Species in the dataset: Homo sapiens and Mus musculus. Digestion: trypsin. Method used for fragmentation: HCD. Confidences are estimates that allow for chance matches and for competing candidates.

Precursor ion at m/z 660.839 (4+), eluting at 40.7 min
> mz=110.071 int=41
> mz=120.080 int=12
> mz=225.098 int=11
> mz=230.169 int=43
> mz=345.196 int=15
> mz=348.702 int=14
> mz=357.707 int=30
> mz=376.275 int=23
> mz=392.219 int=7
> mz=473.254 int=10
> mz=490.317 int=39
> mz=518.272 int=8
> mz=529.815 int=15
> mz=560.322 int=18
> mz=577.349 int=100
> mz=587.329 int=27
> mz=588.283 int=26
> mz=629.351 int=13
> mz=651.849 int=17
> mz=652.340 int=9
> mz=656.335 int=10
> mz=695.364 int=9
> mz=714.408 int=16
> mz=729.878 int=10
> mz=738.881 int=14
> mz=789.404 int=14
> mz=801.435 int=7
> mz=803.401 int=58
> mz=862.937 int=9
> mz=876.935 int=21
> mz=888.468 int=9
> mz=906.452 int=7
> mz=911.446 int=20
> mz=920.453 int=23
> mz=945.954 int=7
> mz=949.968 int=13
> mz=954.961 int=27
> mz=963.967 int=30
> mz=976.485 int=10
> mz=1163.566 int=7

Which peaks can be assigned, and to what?
m/z 110.071: Imm-H
m/z 120.080: Imm-F
m/z 225.098: int. SH
m/z 230.169: cleaved tag
m/z 348.702: y4-H2O^2
m/z 357.707: y4^2
m/z 376.275: y1
m/z 392.219: y5-H2O^2
m/z 473.254: b2
m/z 490.317: y2
m/z 518.272: y7^2
m/z 529.815: b5^2
m/z 560.322: y3-NH3
m/z 577.349: y3
m/z 587.329: b6^2
m/z 588.283: b3
m/z 651.849: b7^2
m/z 656.335: p-H2O^4
m/z 695.364: b8^2
m/z 714.408: y4
m/z 729.878: b9-H2O^2
m/z 738.881: b9^2
m/z 801.435: y5
m/z 803.401: b10^2
m/z 876.935: b11^2
m/z 888.468: y6
m/z 911.446: b12-H2O^2
m/z 920.453: b12^2
m/z 954.961: b13-H2O^2
m/z 963.967: b13^2

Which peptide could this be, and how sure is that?
[+229.1629]-QDDIK[+229.1629]DESSEFSSHSNK[+229.1629] [strong]